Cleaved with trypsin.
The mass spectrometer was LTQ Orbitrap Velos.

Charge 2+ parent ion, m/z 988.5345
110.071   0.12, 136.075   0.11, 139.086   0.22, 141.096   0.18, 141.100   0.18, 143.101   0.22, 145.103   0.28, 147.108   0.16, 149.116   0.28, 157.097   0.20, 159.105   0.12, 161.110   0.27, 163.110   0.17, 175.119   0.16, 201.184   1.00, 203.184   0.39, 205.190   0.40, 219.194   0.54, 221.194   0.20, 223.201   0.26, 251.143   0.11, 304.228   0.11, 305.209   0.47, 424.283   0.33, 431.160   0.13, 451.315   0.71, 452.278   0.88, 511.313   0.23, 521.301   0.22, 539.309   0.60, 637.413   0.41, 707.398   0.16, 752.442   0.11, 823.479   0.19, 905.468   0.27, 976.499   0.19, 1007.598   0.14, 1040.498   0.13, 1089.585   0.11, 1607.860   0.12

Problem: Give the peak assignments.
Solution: cleaved tag = 305.209; a1 = 424.283; internal PAM(+15.99)D = 431.160; y1 = 451.315; b1 = 452.278; a2 = 511.313; b2-H2O = 521.301; b2 = 539.309; y3 = 637.413; b4 = 707.398; y4 = 752.442; y5 = 823.479; b7-CH4SO = 976.499; y7 = 1007.598; b7 = 1040.498; b8-CH4SO = 1089.585

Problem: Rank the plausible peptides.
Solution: (+304.21)-FSPAM(+15.99)DALADSVK(+304.21) - high, 99%